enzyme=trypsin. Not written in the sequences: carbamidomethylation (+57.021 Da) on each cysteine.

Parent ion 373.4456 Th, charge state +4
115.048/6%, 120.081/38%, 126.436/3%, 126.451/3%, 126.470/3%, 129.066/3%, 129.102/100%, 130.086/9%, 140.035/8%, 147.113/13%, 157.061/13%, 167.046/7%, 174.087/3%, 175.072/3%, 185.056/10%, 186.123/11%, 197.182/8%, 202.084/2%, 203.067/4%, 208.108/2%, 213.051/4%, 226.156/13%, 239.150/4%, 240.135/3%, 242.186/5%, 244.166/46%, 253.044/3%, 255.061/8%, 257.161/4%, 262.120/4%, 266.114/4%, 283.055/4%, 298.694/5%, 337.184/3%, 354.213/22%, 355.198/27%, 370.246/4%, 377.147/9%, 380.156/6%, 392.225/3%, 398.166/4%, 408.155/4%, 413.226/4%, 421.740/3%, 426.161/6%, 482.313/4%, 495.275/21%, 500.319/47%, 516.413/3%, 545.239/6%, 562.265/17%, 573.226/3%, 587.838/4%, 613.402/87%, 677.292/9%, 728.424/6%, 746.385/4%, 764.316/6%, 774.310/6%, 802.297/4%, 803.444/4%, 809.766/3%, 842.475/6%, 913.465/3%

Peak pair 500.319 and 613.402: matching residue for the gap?
For a gap of 113.083, the match is leucine or isoleucine (L/I), with residue mass 113.084.

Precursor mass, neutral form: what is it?
The calculation (m/z − 1.00728) × 4 returns 1489.753 Da.

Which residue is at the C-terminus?
Residue: lysine (K).

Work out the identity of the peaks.
120.081 [imm F], 129.102 [y(1)-H2O], 130.086 [y(1)-NH3], 147.113 [y(1)], 174.087 [a(2)], 175.072 [int(SD-CO)], 185.056 [b(2)-NH3], 186.123 [int(GK)], 202.084 [b(2)], 203.067 [int(SD)], 226.156 [y(2)-H2O], 242.186 [int(LK)], 244.166 [y(2)], 257.161 [int(KQ)], 262.120 [int(FN)], 298.694 [y(5)-NH3++], 354.213 [y(3)-H2O], 355.198 [y(3)-NH3], 370.246 [int(LKQ)], 377.147 [int(FND)], 392.225 [y(10)+++], 413.226 [y(7)-NH3++], 421.740 [y(7)++], 495.275 [y(8)++], 500.319 [y(4)], 587.838 [y(10)++], 613.402 [y(5)], 728.424 [y(6)], 842.475 [y(7)]

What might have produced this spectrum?
NSDGKFNDLKQPK
Estimated confidence: very high, 99%

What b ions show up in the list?
b2.

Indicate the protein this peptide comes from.
Heme peroxidase (SMACR_08010, A0A8S8ZUB8), residues 108 to 120.

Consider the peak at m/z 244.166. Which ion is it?
That's y(2) at m/z 244.166, in other words the last 2 residues (PK), charge 1+.

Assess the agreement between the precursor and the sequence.
The calculated m/z is 373.4454, so the error is +0.5 ppm.